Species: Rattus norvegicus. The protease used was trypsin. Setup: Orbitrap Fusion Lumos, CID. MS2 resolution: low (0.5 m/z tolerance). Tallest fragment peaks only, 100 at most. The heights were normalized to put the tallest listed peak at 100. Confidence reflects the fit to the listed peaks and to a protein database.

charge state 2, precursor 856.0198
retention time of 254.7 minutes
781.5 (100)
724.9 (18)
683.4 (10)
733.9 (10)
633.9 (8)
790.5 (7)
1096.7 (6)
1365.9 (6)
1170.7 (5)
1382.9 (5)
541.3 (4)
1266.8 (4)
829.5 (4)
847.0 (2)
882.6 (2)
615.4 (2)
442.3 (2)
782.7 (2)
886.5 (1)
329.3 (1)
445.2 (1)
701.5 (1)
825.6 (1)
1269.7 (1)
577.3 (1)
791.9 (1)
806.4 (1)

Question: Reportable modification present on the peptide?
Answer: The answer is yes: a TMT 6/10/11-plex tag on the N-terminus and carbamidomethylation on C4.

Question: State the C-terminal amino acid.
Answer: Leucine or isoleucine, written L/I.

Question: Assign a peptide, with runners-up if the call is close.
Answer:
1. (tmt)-VLVC(cam)GAGPIGIVTLL 0.99

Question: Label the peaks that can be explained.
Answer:
445.2,y4+
615.4,y6+
882.6,y9+
1170.7,y12+
1382.9,y14+
442.3,b2+
701.5,b4+
829.5,b6+
886.5,b7+
1096.7,b9+
1266.8,b11+
1365.9,b12+
683.4,b4-H2O+
847.0,prec-H2O++

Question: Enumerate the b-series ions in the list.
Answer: b2, b4, b6, b7, b9, b11 and b12.